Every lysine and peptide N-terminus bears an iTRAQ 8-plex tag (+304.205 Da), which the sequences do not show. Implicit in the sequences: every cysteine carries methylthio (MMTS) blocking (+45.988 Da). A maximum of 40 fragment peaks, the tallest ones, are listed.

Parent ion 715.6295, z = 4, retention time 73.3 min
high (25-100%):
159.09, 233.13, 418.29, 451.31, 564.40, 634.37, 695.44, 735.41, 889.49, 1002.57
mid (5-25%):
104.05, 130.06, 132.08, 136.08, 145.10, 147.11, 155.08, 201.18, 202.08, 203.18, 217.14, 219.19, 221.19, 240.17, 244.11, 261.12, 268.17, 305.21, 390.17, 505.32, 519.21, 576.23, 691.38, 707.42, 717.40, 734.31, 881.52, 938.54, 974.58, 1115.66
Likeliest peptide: LSETPGLINSSPYEEGWMIK (prob. 0.99)
Molecular formula: C115[13C]14H203N29[15N]2O39S; Precursor error: -3.4 ppm; Intensity explained: 86%; Bonds covered: 12 of 19; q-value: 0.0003; Organism: Triticum aestivum; Order not shown by the fragments: P5-G6, N9-E15
Ions assigned: 451.31 is y1, 564.40 is y2, 695.44 is y3, 881.52 is y4, 938.54 is y5, 418.29 is b1, 505.32 is b2, 634.37 is b3, 735.41 is b4, 889.49 is b6, 1002.57 is b7, 1115.66 is b8, 717.40 is b4-H2O, 707.42 is a4, 974.58 is a7, 155.08 is PG internal, 202.08 is NS internal, 233.13 is PY-CO internal, 244.11 is GW internal, 261.12 is PY internal, 268.17 is PGL internal, 390.17 is PYE internal, 519.21 is PYEE internal, 576.23 is PYEEG internal, 104.05 is immonium M, 136.08 is immonium Y, 159.09 is immonium W, 305.21 is cleaved tag

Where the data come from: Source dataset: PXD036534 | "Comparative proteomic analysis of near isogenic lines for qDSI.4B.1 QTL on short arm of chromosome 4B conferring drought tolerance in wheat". Sample source (organism): Triticum aestivum. The digest was prepared with trypsin. Measurements were performed with Q Exactive HF as the instrument.